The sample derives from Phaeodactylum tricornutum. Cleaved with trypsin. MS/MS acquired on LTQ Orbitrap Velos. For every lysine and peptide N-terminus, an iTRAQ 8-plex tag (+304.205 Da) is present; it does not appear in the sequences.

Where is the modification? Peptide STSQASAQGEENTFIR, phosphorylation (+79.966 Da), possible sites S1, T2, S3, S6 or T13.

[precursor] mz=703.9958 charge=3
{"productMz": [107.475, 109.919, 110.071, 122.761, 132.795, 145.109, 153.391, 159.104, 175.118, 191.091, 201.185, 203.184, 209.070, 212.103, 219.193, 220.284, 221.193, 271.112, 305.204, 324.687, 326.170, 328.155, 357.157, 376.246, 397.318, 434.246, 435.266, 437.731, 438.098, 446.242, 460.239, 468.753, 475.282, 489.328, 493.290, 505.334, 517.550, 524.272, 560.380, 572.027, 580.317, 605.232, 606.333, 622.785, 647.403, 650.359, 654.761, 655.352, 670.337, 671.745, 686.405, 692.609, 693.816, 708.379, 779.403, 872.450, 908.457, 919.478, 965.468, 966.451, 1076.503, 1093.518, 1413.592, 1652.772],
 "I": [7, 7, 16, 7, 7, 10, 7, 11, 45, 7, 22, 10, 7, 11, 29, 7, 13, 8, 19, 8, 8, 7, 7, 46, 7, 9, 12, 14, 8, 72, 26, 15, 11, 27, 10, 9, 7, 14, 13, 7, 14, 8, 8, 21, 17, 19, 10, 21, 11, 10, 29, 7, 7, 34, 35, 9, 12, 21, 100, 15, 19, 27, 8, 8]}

The modification sits at S6, so the peptide is STSQAS[Phospho]AQGEENTFIR. The observation of b3 at 580.317 and b4 at 708.379 is consistent with S6 and inconsistent with S3. Take b2 at 493.290, b3 at 580.317 and b4 at 708.379: this evidence fits S6 and not T2. ion(s): b2 at 493.290, b3 at 580.317 and b4 at 708.379 | fits: S6 | does not fit: S1.

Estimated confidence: 99%
Ions assigned: 175.118 (y1), 435.266 (y3), 650.359 (y5), 779.403 (y6), 908.457 (y7), 965.468 (y8), 1093.518 (y9), 493.290 (b2), 580.317 (b3), 708.379 (b4), 1076.503 (y9-NH3), 475.282 (b2-H2O), 919.478 (b7-H3PO4)